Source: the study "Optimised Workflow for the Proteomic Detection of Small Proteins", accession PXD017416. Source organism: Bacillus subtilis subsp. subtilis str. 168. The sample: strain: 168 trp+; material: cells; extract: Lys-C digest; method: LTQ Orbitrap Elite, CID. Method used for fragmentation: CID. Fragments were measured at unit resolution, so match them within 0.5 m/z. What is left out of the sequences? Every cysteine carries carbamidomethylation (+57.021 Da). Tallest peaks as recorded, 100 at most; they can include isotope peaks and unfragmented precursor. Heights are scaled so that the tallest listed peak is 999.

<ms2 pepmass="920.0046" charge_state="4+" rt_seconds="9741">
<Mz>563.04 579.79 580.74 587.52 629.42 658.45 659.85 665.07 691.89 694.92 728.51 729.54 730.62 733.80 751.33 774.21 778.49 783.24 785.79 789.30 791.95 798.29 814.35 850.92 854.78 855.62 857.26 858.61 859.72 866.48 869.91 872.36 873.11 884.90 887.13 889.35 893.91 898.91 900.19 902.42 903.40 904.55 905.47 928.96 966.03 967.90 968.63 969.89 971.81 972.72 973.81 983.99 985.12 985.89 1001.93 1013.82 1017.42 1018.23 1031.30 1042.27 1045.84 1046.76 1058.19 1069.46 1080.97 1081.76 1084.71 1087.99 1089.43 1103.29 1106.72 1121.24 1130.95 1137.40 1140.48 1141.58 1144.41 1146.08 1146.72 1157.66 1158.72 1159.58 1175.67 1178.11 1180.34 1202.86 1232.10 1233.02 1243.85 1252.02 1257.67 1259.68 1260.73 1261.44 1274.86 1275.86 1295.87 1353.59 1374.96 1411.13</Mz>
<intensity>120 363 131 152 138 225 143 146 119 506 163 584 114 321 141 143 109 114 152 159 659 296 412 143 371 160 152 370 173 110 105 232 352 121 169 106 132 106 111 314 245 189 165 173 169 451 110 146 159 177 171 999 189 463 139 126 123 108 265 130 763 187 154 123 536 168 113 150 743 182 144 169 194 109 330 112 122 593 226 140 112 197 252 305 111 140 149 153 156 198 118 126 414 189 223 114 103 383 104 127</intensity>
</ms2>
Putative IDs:
1. [+43.0058]-YAGLDKVNPSSVILSGVLLLEHLGWNEAADLVIK [55%]
2. YAGLDK[+43.0058]VNPSSVILSGVLLLEHLGWNEAADLVIK [15%]
The doubt is over which residue is modified.
Peak labels, taking the likeliest candidate: b27^3 at 983.99, y19^2 at 1045.84, y20^2 at 1089.43, y21^2 at 1146.08, y7 at 729.54, b19^2 at 985.89, y17^2 at 967.90, b25^2 at 1353.59, y15^2 at 854.78, y8 at 858.61, b33^3 at 1178.11, b11 at 1175.67, y6 at 658.45, b12 at 1274.86, y9 at 972.72, y8+i at 859.72, y5 at 587.52, b23^2 at 1232.10, b21^2 at 1106.72, b20^2 at 1042.27, y18^2 at 1017.42, y7+i at 730.62, b12+i at 1275.86